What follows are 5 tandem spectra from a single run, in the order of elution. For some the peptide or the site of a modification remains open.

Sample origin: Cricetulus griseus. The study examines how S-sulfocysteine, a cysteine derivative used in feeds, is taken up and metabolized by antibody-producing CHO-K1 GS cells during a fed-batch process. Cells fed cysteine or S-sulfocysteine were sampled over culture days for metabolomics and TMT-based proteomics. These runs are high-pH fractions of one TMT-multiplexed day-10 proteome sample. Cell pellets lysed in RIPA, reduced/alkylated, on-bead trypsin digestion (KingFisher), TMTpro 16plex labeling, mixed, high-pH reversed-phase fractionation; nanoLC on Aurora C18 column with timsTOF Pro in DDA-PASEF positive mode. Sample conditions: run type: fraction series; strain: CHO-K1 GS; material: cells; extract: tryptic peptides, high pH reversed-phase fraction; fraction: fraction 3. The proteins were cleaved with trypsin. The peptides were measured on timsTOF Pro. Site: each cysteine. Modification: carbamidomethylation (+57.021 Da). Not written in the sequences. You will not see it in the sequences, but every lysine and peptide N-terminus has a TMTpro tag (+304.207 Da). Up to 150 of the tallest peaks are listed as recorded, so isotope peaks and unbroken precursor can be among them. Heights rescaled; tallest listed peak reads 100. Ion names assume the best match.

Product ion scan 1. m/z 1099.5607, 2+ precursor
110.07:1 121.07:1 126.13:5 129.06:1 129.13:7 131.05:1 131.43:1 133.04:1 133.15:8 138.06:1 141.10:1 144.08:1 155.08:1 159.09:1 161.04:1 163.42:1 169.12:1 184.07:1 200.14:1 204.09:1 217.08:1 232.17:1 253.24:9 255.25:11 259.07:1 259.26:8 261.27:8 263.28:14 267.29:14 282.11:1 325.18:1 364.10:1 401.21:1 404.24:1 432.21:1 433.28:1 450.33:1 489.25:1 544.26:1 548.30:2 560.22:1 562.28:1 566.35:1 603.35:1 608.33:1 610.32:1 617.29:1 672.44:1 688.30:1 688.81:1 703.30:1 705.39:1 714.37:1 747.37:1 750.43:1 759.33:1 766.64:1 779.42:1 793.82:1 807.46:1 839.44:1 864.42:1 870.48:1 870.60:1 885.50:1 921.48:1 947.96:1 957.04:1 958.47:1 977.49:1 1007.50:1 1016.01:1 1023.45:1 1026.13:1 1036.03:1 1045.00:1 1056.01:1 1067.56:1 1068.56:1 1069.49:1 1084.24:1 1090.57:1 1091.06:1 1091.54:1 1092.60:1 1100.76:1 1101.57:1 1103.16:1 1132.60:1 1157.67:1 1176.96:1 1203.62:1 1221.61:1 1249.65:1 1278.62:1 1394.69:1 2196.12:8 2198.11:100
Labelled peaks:
- y2+ +DK, 566.35
- y4+ +PS, 750.43
- y5+ +G, 807.46
- y7+ +GG, 921.48
- y9+ +NW, 1221.61
- b2+ +GA, 433.28
- b3+ +D, 548.30
- b6+ +GVC, 864.42
- b7+ +L, 977.49
- b8+ +N, 1091.54
- y9-H2O+, 1203.62
- parent-H2O++, 1090.57
- parent-NH3++, 1091.06
- parent+, 2198.11
- imm C(cam), 133.04
- imm W, 159.09
- reporter, 126.13
- reporter, 129.13
- reporter, 133.15
Best match: GADGVCLNWGGGPSDK
Certainty: possible
Not ruled out: nothing close

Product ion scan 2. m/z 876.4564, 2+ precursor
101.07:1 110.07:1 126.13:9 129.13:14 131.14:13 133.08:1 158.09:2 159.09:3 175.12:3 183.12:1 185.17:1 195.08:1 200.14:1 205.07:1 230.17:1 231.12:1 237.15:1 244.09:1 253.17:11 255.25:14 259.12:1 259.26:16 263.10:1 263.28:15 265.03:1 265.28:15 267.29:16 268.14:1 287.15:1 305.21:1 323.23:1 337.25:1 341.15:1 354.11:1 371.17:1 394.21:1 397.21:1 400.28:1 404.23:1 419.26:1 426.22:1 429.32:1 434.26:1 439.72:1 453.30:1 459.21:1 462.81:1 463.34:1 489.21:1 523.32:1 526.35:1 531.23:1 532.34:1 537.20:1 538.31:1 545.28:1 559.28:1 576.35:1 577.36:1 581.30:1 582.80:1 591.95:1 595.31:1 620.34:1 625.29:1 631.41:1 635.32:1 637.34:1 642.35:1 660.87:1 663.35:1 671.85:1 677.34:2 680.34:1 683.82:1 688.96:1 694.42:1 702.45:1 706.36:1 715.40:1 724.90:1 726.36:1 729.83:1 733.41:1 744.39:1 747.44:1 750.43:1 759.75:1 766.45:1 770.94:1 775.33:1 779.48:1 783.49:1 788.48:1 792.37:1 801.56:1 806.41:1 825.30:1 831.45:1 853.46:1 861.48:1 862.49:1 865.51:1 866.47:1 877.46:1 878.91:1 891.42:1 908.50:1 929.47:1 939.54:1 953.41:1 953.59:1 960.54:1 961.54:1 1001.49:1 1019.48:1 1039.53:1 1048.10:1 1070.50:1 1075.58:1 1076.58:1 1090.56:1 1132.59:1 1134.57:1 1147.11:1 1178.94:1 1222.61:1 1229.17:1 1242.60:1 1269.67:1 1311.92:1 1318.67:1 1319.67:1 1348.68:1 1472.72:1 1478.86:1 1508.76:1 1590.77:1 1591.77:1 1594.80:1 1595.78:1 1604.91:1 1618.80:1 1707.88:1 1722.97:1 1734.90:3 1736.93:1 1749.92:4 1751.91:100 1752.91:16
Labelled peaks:
- y1+ +R, 175.12
- y3+ +TQ, 404.23
- y5+ +LC, 677.34
- y6+ +D, 792.37
- y7+ +V, 891.42
- y8+ +Q, 1019.48
- y9+ +L, 1132.59
- y10+ +W, 1318.67
- b1+ +E, 434.26
- b2+ +W, 620.34
- b3+ +L, 733.41
- b4+ +Q, 861.48
- b5+ +V, 960.54
- b6+ +D, 1075.58
- b8+ +LC, 1348.68
- y1-NH3+, 158.09
- y6-NH3+, 775.33
- y8-H2O+, 1001.49
- b3-H2O+, 715.40
- parent+, 1751.91
- imm Q, 101.07
- imm W, 159.09
- reporter, 126.13
- reporter, 129.13
- reporter, 131.14
- b5+ iso1, 961.54
- b6+ iso1, 1076.58
- y10+ iso1, 1319.67
- parent+ iso1, 1752.91
Best match: EWLQVDLCTQR
Certainty: probable
Not ruled out: nothing close

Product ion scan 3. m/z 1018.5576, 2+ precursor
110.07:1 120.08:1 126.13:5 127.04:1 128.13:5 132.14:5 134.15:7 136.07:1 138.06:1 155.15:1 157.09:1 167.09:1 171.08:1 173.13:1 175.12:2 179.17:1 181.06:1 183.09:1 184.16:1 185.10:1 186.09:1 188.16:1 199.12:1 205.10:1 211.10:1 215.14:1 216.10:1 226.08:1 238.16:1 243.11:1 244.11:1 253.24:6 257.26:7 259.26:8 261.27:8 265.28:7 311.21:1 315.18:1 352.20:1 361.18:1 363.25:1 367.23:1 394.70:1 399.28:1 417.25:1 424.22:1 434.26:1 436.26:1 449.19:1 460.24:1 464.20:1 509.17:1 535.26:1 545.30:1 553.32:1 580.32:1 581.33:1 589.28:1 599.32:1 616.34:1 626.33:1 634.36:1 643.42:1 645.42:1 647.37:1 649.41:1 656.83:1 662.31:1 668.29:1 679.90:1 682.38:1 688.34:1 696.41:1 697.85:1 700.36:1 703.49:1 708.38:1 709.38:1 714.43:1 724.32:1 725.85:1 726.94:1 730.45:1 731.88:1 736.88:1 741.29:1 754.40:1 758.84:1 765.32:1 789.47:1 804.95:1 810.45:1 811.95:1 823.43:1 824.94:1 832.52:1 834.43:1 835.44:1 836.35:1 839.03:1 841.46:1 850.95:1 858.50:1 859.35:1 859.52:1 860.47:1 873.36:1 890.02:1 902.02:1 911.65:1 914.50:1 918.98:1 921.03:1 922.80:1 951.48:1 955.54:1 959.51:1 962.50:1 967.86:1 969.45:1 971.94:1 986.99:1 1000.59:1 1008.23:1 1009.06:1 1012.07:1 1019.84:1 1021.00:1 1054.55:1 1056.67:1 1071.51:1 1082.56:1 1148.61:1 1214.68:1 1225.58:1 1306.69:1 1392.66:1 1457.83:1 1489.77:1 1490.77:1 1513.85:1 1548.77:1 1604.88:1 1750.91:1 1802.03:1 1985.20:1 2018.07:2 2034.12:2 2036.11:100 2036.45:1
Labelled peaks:
- y1+ +R, 175.12
- y3+ +EL, 417.25
- y5+ +LL, 643.42
- y6+ +S, 730.45
- y7+ +Q, 858.50
- b1+ +E, 434.26
- b2+ +F, 581.33
- b3+ +Q, 709.38
- b4+ +N, 823.43
- b5+ +Q, 951.48
- b8+ +QVQ, 1306.69
- y7-NH3+, 841.46
- b10-NH3+, 1489.77
- a2+, 553.32
- parent+, 2036.11
- imm F, 120.08
- reporter, 126.13
- reporter, 128.13
- reporter, 132.14
- reporter, 134.15
- b10-NH3+ iso1, 1490.77
Best match: EFQNQQVQSLLELR
Certainty: possible
Not ruled out: nothing close

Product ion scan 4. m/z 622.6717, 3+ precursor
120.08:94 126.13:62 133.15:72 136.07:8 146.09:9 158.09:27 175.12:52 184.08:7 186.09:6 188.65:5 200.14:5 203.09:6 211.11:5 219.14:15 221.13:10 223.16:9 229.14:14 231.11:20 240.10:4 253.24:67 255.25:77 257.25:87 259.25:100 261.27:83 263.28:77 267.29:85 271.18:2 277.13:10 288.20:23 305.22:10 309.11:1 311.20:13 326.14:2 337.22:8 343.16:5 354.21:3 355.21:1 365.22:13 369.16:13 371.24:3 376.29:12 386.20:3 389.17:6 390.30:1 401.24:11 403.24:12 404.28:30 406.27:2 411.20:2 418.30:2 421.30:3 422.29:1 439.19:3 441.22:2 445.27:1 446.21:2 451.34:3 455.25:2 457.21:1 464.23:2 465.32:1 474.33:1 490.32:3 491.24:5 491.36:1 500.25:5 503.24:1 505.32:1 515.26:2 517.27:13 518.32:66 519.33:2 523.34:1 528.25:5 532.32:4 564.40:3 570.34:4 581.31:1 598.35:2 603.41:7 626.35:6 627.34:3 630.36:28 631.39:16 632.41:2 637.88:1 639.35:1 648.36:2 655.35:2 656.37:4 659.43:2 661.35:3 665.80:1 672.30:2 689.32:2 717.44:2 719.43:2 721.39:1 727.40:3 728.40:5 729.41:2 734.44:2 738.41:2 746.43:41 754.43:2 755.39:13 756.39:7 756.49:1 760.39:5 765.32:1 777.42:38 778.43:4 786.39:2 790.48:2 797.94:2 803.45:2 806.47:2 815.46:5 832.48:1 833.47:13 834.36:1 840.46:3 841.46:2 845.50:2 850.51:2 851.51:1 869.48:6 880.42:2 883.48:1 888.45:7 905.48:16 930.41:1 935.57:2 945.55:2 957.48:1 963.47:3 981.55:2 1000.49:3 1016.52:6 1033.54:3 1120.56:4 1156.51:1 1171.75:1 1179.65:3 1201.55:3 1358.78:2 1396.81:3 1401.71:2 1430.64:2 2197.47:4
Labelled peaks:
- y1+ +R, 175.12
- y2+ +L, 288.20
- y4+ +ND, 517.27
- y5+ +L, 630.36
- y6+ +F, 777.42
- y7+ +Q, 905.48
- y8+ +Q, 1033.54
- y9+ +S, 1120.56
- b1+ +V, 404.28
- b2+ +N, 518.32
- b4+ +LD, 746.43
- b5+ +S, 833.47
- y1-NH3+, 158.09
- y2-NH3+, 271.18
- y3-NH3+, 386.20
- y4-NH3+, 500.25
- y6-NH3+, 760.39
- y7-NH3+, 888.45
- y8-NH3+, 1016.52
- b5-H2O+, 815.46
- a1+, 376.29
- a2+, 490.32
- a3+, 603.41
- NLD internal, 343.16
- imm F, 120.08
- reporter, 126.13
- reporter, 133.15
- b2+ iso1, 519.33
- y6+ iso1, 778.43
Best match: VNLDSQQFLNDLR
Certainty: confident
Not ruled out: nothing close

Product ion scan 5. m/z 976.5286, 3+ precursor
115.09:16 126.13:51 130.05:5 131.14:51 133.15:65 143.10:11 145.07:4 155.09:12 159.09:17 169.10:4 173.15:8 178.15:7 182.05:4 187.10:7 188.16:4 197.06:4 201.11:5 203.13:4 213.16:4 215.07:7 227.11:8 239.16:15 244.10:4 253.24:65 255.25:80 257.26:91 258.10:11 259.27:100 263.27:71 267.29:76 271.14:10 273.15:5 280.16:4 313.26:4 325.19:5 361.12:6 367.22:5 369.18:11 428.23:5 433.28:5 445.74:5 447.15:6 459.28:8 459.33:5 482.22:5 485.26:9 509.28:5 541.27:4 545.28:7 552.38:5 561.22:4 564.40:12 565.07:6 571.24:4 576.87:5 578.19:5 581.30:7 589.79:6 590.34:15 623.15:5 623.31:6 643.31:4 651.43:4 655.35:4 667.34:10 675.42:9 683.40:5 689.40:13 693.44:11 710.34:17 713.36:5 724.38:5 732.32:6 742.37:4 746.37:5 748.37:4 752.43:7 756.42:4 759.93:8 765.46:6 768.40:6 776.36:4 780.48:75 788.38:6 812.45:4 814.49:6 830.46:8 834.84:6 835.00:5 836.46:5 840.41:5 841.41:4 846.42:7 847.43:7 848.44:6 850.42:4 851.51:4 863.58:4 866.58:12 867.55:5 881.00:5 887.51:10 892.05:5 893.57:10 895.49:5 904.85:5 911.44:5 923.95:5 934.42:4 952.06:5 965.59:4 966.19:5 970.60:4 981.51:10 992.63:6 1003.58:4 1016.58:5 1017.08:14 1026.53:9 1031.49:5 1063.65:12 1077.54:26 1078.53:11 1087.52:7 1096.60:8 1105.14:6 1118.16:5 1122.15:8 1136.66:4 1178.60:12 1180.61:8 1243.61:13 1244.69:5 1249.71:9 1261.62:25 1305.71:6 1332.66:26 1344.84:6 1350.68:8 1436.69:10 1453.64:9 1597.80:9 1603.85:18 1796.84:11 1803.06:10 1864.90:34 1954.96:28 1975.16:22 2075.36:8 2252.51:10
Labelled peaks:
- y2+ +LK, 564.40
- y3+ +E, 693.44
- y4+ +S, 780.48
- y5+ +L, 893.57
- y6+ +V, 992.63
- y7+ +A, 1063.65
- b3+ +GEV, 590.34
- b5+ +PC, 847.43
- b7+ +MV, 1077.54
- b8+ +T, 1178.60
- b10+ +TA, 1350.68
- b15+, 1864.90
- b9-H2O+, 1261.62
- b10-H2O+, 1332.66
- reporter, 126.13
- reporter, 131.14
- reporter, 133.15
- b5+ iso1, 848.44
Best match: GEVPCMVTTASALNEAVLSELK
Certainty: confident
Not ruled out: nothing close